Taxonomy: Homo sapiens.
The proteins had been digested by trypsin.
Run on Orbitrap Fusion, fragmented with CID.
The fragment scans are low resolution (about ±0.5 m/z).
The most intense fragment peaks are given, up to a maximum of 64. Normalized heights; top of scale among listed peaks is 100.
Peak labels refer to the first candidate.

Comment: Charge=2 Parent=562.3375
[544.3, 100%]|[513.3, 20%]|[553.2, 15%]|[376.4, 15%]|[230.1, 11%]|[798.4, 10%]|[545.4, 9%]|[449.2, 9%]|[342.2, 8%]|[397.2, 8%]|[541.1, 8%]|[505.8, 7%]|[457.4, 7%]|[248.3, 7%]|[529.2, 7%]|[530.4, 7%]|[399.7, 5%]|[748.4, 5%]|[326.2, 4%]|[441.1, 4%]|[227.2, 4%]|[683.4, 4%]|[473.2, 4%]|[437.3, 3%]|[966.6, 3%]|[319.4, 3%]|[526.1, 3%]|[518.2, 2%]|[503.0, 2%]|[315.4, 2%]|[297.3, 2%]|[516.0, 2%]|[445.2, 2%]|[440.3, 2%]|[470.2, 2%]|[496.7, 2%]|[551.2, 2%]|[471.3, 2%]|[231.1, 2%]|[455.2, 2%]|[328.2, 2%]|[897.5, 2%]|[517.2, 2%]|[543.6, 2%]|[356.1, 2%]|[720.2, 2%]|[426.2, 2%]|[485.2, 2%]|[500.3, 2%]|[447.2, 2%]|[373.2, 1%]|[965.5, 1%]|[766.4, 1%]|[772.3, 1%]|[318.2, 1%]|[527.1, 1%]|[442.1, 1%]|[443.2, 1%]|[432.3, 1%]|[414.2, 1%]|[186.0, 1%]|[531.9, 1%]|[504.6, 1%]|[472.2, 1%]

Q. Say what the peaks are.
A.
  376.4 y1 +K[TMT6plex]
  513.3 y2 +H
  683.4 y3 +K[Acetyl]
  798.4 y4 +D
  399.7 y4++
  449.2 y5++ +V
  505.8 y6++ +L
  227.2 b2 +[Acetyl]-AL
  326.2 b3 +V
  441.1 b4 +D
  748.4 b6 +K[Acetyl]H
  553.2 prec-H2O++
  442.1 b4 M+1

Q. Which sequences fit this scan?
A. [Acetyl]-ALVDK[Acetyl]HK[TMT6plex], probability 0.99